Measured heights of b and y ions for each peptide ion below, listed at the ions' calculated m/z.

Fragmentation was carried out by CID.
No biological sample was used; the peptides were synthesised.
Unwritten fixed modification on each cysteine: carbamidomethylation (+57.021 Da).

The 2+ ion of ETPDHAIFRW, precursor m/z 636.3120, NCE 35
205.097: 1 y1 / 231.098: 1 b2 / 290.622: 1 b5^2 / 326.140: 1 b6^2 / 328.150: 1 b3
346.698: 1 y5^2 / 361.198: 5 y2 / 382.682: 1 b7^2 / 415.227: 20 y6^2 / 443.177: 1 b4
472.741: 2 y7^2 / 508.267: 15 y3 / 521.267: 100 y8^2 / 534.267: 21 b9^2 / 571.791: 28 y9^2
580.236: 4 b5 / 621.351: 12 y4 / 651.273: 2 b6 / 692.388: 16 y5 / 764.357: 3 b7
829.447: 8 y6 / 911.426: 2 b8 / 944.474: 2 y7 / 1041.526: 10 y8 / 1067.527: 1 b9
1142.574: 1 y9

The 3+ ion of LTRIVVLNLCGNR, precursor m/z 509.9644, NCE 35
145.085: 1 y2^2 / 175.119: 31 y1 / 186.124: 22 b3^2 / 215.139: 30 b2 / 253.611: 19 y4^2
289.162: 10 y2 / 292.200: 9 b5^2 / 310.153: 38 y5^2 / 341.734: 29 b6^2 / 346.183: 92 y3
367.174: 42 y6^2 / 371.240: 16 b3 / 398.276: 53 b7^2 / 423.716: 42 y7^2 / 455.298: 94 b8^2
473.250: 47 y8^2 / 484.324: 100 b4 / 506.214: 42 y4 / 522.785: 11 y9^2 / 579.327: 20 y10^2
583.393: 56 b5 / 591.855: 41 b10^2 / 619.298: 64 y5 / 620.366: 29 b11^2 / 657.377: 17 y11^2
677.387: 18 b12^2 / 682.461: 56 b6 / 707.901: 47 y12^2 / 733.341: 58 y6 / 795.545: 32 b7
846.425: 15 y7 / 909.588: 32 b8 / 945.493: 3 y8 / 1022.672: 14 b9 / 1157.646: 1 y10

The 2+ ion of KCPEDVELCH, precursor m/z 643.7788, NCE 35
289.133: 15 b2 / 316.107: 7 y2 / 329.155: 1 y5^2 / 386.186: 1 b3 / 429.191: 9 y3
486.229: 1 b8^2 / 499.716: 4 y8^2 / 515.228: 2 b4 / 558.234: 9 y4 / 566.244: 1 b9^2
579.731: 83 y9^2 / 630.255: 11 b5 / 657.302: 16 y5 / 729.324: 5 b6 / 772.329: 7 y6
858.366: 8 b7 / 901.372: 4 y7 / 971.450: 11 b8 / 998.425: 100 y8 / 1131.481: 25 b9
1158.455: 20 y9

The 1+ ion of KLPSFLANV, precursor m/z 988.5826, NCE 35
303.166: 1 y3 / 339.239: 1 b3 / 416.250: 2 y4 / 426.271: 2 b4 / 563.319: 2 y5
573.340: 8 b5 / 650.351: 1 y6 / 686.424: 18 b6 / 747.404: 100 y7 / 757.461: 40 b7
860.488: 23 y8 / 871.504: 34 b8

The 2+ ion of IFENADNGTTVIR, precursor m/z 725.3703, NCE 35
261.160: 15 b2 / 288.203: 26 y2 / 380.719: 1 y7^2 / 387.271: 16 y3 / 390.202: 10 b3
438.233: 1 y8^2 / 473.751: 1 y9^2 / 488.319: 32 y4 / 504.245: 7 b4 / 530.773: 8 y10^2
575.282: 24 b5 / 589.367: 13 y5 / 595.294: 25 y11^2 / 646.388: 47 y6 / 668.828: 26 y12^2
690.309: 17 b6 / 760.431: 38 y7 / 804.352: 8 b7 / 861.374: 4 b8 / 875.458: 100 y8
946.495: 40 y9 / 962.421: 6 b9 / 1060.538: 56 y10 / 1063.469: 4 b10 / 1162.537: 11 b11
1189.581: 50 y11 / 1275.622: 12 b12 / 1336.649: 2 y12

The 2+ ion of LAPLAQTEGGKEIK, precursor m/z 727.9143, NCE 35
260.197: 3 y2 / 282.181: 2 b3 / 389.239: 1 y3 / 395.265: 1 b4 / 431.237: 1 y8^2
466.302: 1 b5 / 495.267: 1 y9^2 / 517.334: 1 y4 / 530.785: 2 y10^2 / 533.798: 1 b11^2
574.356: 1 y5 / 587.327: 2 y11^2 / 594.361: 1 b6 / 598.320: 1 b12^2 / 631.377: 4 y6
635.854: 100 y12^2 / 654.862: 1 b13^2 / 671.372: 7 y13^2 / 695.409: 1 b7 / 760.420: 2 y7
824.451: 1 b8 / 861.468: 5 y8 / 881.473: 1 b9 / 938.494: 1 b10 / 989.526: 5 y9
1060.563: 6 y10 / 1066.589: 1 b11 / 1173.647: 1 y11 / 1195.632: 5 b12 / 1270.700: 3 y12
1308.716: 3 b13 / 1341.737: 1 y13

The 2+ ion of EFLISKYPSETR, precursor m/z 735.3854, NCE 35
276.167: 19 y2 / 277.118: 19 b2 / 359.710: 1 b6^2 / 376.682: 1 y6^2 / 390.202: 24 b3
405.209: 1 y3 / 440.730: 1 y7^2 / 441.242: 1 b7^2 / 484.246: 7 y8^2 / 492.241: 4 y4
503.286: 9 b4 / 533.284: 1 b9^2 / 540.788: 9 y9^2 / 589.294: 77 y5 / 590.318: 24 b5
597.330: 25 y10^2 / 597.806: 25 b10^2 / 648.330: 1 b11^2 / 670.864: 22 y11^2 / 718.413: 7 b6
752.357: 91 y6 / 880.452: 29 y7 / 881.477: 36 b7 / 967.484: 100 y8 / 978.529: 1 b8
1065.562: 1 b9 / 1080.568: 21 y9 / 1193.652: 3 y10 / 1194.604: 15 b10 / 1295.652: 1 b11
1340.721: 1 y11

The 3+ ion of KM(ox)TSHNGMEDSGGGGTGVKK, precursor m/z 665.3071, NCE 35
275.208: 6 y2 / 276.138: 5 b2 / 295.187: 2 y6^2 / 301.142: 4 b5^2 / 352.208: 8 y8^2
358.163: 3 b6^2 / 374.276: 1 y3 / 377.185: 1 b3 / 380.719: 1 y9^2 / 386.674: 6 b7^2
424.235: 34 y10^2 / 431.298: 9 y4 / 452.194: 8 b8^2 / 481.749: 8 y11^2 / 516.716: 11 b9^2
546.270: 10 y12^2 / 574.229: 34 b10^2 / 589.367: 10 y6 / 601.276: 18 b5 / 611.790: 22 y13^2
617.745: 29 b11^2 / 640.301: 11 y14^2 / 646.256: 34 b12^2 / 646.388: 34 y7 / 674.766: 2 b13^2
697.322: 12 y15^2 / 703.277: 30 b14^2 / 703.410: 30 y8 / 731.788: 4 b15^2 / 760.431: 49 y9
765.852: 8 y16^2 / 772.341: 6 b7 / 810.823: 21 b17^2 / 847.463: 50 y10 / 860.357: 43 b18^2
903.381: 3 b8 / 924.404: 61 b19^2 / 933.409: 100 y19^2 / 962.490: 20 y11 / 1032.424: 2 b9
1091.533: 9 y12 / 1147.451: 7 b10 / 1222.573: 2 y13 / 1234.483: 1 b11 / 1279.595: 2 y14
1393.638: 1 y15

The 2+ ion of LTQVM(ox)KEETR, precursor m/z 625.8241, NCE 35
215.139: 6 b2 / 276.167: 51 y2 / 343.198: 17 b3 / 405.195: 42 y6^2 / 405.209: 42 y3
423.723: 1 b7^2 / 442.266: 24 b4 / 454.729: 2 y7^2 / 518.758: 82 y8^2 / 534.252: 49 y4
569.282: 58 y9^2 / 589.301: 15 b5 / 662.347: 71 y5 / 717.396: 7 b6 / 809.382: 100 y6
846.439: 18 b7 / 908.451: 60 y7 / 975.482: 37 b8 / 1036.509: 24 y8 / 1076.529: 13 b9
1137.557: 1 y9

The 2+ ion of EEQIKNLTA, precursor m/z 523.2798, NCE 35
191.103: 39 y2 / 259.092: 8 b2 / 304.187: 2 y3 / 330.208: 1 y6^2 / 387.151: 11 b3
394.237: 13 y7^2 / 418.230: 9 y4 / 428.232: 6 b7^2 / 478.756: 97 b8^2 / 500.235: 28 b4
546.325: 100 y5 / 628.330: 3 b5 / 659.409: 31 y6 / 742.373: 2 b6 / 787.467: 20 y7
855.457: 32 b7 / 916.510: 1 y8 / 956.505: 2 b8